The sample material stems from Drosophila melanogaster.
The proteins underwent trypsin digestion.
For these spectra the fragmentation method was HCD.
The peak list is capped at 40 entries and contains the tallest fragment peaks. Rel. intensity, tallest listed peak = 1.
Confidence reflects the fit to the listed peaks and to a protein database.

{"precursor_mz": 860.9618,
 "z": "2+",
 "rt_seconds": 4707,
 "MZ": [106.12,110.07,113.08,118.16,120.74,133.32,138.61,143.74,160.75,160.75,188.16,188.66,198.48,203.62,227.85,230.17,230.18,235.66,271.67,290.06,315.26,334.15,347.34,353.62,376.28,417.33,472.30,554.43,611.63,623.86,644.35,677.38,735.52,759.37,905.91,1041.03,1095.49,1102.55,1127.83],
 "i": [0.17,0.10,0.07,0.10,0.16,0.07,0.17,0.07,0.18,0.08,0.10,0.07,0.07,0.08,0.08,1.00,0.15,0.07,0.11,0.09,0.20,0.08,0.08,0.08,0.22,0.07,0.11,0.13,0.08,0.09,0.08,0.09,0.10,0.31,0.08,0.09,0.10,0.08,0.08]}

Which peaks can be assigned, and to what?
376.28 -> y1, 677.38 -> y3, 472.30 -> b2, 644.35 -> b4, 759.37 -> b5, 315.26 -> a1, 230.17 -> cleaved tag

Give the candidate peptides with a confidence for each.
* [TMT6plex]-LEGDDTLAWDK[TMT6plex] - confident, 99%